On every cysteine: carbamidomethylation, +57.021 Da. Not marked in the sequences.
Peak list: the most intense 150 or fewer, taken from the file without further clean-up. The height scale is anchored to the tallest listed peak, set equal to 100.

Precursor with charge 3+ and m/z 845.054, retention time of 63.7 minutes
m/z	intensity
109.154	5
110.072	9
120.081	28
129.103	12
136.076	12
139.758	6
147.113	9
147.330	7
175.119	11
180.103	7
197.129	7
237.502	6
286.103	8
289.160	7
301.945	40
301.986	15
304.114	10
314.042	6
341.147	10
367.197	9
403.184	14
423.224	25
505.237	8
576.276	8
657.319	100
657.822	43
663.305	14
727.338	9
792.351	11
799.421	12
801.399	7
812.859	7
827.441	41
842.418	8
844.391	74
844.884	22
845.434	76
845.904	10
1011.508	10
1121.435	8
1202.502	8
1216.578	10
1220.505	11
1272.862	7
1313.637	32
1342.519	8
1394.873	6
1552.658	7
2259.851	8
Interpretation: SSEVVQDSCEVPPVEVESASENR
ID confidence: confident
Mods: only the fixed ones | Chemical formula: C102H165N29O44S | Theoretical neutral mass: 2532.1286 Da | Share of listed intensity explained: 41% | Bonds covered: 11 of 22 | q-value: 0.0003 | Order not shown by the fragments: S1-E3, V5-E10, P13-V16, S20-E21
Fragment annotation: 175.119 = y1+; 197.129 = int(VP); 286.103 = b3-H2O+; 289.160 = y2+; 304.114 = b3+; 403.184 = b4+; 423.224 = int(EVPP); 505.237 = y4+; 576.276 = y5+; 657.319 = y12++; 657.822 = y12++ 13C; 663.305 = y6+; 727.338 = b7-H2O+; 792.351 = y7+; 1121.435 = b10+; 1202.502 = b11-H2O+; 1216.578 = y11+; 1220.505 = b11+; 1313.637 = y12+

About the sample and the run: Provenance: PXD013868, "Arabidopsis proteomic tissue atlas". Source organism: Arabidopsis thaliana. Recorded for this sample: strain: Columbia-0; genotype: wild type. Enzyme used for proteolysis: trypsin. Mass spectrometer: Q Exactive HF. Fragmentation method: HCD.